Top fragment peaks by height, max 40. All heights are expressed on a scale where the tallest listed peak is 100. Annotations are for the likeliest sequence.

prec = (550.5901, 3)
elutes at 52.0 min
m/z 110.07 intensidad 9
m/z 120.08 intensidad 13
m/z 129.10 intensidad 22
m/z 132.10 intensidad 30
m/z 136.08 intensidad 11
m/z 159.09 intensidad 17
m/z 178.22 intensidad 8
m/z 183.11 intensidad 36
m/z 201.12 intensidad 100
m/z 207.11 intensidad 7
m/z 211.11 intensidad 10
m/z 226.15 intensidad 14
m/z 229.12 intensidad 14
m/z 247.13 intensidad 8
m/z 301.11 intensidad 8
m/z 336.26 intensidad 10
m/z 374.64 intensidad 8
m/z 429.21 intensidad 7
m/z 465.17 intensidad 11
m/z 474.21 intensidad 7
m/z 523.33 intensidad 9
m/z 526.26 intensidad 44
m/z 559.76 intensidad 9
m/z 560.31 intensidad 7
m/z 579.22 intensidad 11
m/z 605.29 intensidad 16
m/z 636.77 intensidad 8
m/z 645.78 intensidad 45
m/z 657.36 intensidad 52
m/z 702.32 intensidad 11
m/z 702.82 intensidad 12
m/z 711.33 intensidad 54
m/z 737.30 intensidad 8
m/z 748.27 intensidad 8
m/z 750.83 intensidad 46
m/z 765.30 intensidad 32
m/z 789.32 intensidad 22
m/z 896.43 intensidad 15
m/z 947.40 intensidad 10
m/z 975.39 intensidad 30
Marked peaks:
Imm-H 110.07
y1 132.10
Imm-W 159.09
a2 201.12
b2-H2O 211.11
PK internal 226.15
b2 229.12
y2 247.13
GAGD internal 301.11
PDHD internal 465.17
PKGAGD internal 526.26
y6 560.31
PDHDN internal 579.22
y11++ 605.29
y7 657.36
b13++ 702.32
y13-NH3++ 702.82
y13++ 711.33
b14-H2O++ 750.83
PDHDNW internal 765.30
b7-H2O 789.32
b8-H2O 975.39
Peptide call: EVPDHDNWPKGAGDL (90%)
Theoretical neutral mass: 1648.7481 Da
Intensity explained: 70%
Bonds covered: 6 of 14
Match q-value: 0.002
Measured neutral mass: 1648.748 Da
Order not fixed by the main ion series: E1-V2, P3-D4, H5-W8, K10-G13

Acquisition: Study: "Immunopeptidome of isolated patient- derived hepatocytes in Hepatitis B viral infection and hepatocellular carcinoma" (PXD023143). The biological source of the sample is Homo sapiens. Digestion enzyme: none used. Measured on Orbitrap Fusion Lumos (HCD).